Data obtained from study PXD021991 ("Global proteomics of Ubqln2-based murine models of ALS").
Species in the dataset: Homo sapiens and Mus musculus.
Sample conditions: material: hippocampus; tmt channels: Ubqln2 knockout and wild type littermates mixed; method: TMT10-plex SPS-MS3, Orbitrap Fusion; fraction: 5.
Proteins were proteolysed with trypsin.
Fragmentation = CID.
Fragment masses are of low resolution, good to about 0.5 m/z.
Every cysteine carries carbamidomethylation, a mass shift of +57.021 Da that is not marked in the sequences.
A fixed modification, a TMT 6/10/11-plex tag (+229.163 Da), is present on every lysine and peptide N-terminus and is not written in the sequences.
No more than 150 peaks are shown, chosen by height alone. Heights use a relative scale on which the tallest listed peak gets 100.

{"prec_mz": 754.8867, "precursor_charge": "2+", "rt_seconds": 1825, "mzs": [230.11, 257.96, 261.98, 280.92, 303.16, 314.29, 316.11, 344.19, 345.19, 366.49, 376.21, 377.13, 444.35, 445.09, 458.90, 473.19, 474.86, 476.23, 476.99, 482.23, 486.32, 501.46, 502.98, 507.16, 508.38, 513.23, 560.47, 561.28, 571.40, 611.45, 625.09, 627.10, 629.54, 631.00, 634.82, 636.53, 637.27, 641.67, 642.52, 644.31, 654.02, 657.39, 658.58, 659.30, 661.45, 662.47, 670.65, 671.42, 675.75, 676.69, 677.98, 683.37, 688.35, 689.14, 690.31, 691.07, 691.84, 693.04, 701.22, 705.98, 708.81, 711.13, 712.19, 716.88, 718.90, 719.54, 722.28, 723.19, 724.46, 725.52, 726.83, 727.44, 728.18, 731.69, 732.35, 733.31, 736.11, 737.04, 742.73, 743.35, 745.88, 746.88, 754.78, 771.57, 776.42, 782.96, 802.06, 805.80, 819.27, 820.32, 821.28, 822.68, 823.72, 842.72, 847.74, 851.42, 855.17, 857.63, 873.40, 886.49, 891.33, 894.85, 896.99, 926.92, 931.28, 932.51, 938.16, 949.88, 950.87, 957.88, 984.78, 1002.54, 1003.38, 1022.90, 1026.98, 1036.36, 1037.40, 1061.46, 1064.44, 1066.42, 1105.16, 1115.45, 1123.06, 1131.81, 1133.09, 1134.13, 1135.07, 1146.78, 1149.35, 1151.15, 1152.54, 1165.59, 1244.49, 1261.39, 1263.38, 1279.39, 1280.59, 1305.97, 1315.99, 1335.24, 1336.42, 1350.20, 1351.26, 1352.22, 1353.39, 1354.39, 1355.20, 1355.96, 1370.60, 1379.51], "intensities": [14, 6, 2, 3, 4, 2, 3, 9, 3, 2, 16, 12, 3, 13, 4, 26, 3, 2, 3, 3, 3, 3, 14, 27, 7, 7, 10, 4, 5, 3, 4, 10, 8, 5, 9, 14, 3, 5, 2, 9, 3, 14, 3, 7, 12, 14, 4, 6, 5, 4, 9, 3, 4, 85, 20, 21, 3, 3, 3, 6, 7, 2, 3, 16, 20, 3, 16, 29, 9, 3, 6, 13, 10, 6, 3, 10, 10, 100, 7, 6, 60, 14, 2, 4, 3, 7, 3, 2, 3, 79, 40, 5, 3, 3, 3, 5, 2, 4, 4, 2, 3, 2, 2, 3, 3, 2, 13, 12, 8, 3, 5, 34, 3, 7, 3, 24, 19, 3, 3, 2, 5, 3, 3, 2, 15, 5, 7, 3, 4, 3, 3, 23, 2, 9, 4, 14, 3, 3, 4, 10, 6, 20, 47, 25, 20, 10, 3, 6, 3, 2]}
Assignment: NESEPSEMK [0.99]
Modified residues: only the fixed ones | Elemental formula: C57[13C]8H107N13[15N]2O23S | Monoisotopic mass: 1507.7594 Da | Mass error: -0.4 ppm | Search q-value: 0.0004 | Neutral mass: 1507.759 Da | Order not fixed by the main ion series: S3-E4
Annotated peaks: 316.11 is a(1) | 344.19 is b(1) | 376.21 is y(1) | 445.09 is a(2) | 473.19 is b(2) | 507.16 is y(2) | 689.14 is b(4) | 690.31 is b(4) M+1 | 723.19 is y(4) | 745.88 is prec-H2O^2 | 820.32 is y(5) | 821.28 is y(5) M+1 | 873.40 is b(6) | 1002.54 is b(7) | 1003.38 is b(7) M+1 | 1036.36 is y(7) | 1037.40 is y(7) M+1 | 1115.45 is b(8)-H2O | 1165.59 is y(8)